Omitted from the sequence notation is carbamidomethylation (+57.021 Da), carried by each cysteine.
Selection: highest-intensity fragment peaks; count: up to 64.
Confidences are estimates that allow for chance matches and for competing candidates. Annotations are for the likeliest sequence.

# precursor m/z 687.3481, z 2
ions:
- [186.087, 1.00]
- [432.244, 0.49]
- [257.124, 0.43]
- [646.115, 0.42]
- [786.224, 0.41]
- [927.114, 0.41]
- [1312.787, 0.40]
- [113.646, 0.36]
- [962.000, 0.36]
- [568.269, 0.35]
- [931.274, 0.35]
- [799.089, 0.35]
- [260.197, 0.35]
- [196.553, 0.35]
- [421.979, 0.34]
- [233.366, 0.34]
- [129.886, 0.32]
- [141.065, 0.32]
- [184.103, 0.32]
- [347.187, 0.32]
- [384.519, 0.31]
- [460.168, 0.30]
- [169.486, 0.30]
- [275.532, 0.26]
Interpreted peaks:
186.087: b2
257.124: b3
260.197: y2
432.244: y4
460.168: int. TQDD
Suggested sequence: ANATQDDIIGDLK - 0.90
Elemental formula: C57H96N16O23; Mass error: -1.3 ppm; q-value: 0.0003; Protein match: Ribosyldihydronicotinamide dehydrogenase [quinone] (NQO2, A0A671X0P2); Protein positions: 53-65; Observed mass: 1372.682 Da

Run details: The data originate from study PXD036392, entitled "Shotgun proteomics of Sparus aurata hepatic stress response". Sample organism: Sparus aurata. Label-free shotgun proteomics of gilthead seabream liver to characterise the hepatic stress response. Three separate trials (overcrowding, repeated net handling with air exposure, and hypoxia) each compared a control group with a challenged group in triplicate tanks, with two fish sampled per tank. The sample: material: liver; trial: hypoxia; time: 48 h. Peptides were produced with trypsin as the protease. Run on Q Exactive.